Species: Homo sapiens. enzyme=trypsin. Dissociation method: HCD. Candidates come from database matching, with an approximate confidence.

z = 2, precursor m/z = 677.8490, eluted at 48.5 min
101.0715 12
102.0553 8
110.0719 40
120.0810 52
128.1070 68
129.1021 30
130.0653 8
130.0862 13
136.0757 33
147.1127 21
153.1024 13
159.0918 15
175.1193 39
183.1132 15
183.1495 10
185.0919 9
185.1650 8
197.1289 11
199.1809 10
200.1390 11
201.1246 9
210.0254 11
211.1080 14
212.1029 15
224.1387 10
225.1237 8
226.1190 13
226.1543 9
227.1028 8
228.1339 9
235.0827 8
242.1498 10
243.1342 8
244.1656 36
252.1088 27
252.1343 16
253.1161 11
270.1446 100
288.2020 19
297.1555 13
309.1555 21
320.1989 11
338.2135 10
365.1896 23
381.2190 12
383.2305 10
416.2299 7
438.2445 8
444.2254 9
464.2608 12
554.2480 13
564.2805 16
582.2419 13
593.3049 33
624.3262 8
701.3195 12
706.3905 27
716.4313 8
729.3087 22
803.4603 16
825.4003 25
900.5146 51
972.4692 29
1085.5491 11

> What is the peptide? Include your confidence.
[+42.0106]-LNIFSNWGHPK [0.99]

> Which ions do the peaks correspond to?
110.0719 H immonium, 120.0810 F immonium, 128.1070 a1, 129.1021 y1-H2O, 130.0862 y1-NH3, 147.1127 y1, 159.0918 W immonium, 200.1390 int NI-CO, 226.1543 y2-H2O, 228.1339 int NI, 242.1498 a2, 244.1656 y2, 252.1343 b2-H2O, 253.1161 b2-NH3, 270.1446 b2, 383.2305 b3, 438.2445 y4, 624.3262 y5, 825.4003 y7, 972.4692 y8, 1085.5491 y9